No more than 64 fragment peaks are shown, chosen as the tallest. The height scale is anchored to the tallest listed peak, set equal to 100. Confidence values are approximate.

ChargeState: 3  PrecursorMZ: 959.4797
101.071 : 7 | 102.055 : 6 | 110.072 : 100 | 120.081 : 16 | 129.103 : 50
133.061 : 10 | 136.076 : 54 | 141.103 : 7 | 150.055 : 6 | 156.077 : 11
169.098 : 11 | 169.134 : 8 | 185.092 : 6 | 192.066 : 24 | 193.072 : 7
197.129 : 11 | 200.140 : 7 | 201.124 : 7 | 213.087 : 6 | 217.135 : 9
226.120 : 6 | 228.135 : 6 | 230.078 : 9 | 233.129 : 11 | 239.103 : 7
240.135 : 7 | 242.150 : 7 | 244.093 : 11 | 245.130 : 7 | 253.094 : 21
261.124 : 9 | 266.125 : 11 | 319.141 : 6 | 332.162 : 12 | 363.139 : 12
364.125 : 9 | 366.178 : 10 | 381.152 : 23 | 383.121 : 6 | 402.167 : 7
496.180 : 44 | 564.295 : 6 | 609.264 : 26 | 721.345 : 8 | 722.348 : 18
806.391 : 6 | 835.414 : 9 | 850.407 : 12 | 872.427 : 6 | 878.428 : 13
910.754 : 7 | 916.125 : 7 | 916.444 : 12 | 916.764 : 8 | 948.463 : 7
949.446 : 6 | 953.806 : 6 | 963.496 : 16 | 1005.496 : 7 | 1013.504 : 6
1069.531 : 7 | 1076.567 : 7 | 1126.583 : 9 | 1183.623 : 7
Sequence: DQHDILQLLENVHQQNQNQHQANI-[Amidated] [fairly confident]
Formula: C120H190N42O41 | Monoisotopic mass: 2875.4074 Da | Cleavages seen: 8 of 23 | Species: Diaphorina citri | Measured neutral mass: 2875.417 Da | Order taken from the database: D1-Q2, E10-I24
Matched peaks:
ion	m/z
Q immonium	101.071
E immonium	102.055
H immonium	110.072
y(2)-NH3	228.135
LQ internal	242.150
b(2)	244.093
HD internal	253.094
QH internal	266.125
b(3)-H2O	363.139
b(3)-NH3	364.125
HDI internal	366.178
b(3)	381.152
b(4)	496.180
y(5)-NH3	564.295
b(5)	609.264
y(12)-NH3²⁺	721.345
b(6)	722.348
y(7)-NH3	806.391
b(7)	850.407
y(16)-H2O²⁺	948.463
prec-NH3³⁺	953.806
b(8)	963.496
y(17)-NH3²⁺	1005.496
y(18)-NH3²⁺	1069.531
b(9)	1076.567

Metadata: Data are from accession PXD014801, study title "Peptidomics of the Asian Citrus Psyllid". The analysed material came from Diaphorina citri. Undigested sample; no protease applied. The peptides were measured on Orbitrap Fusion Lumos.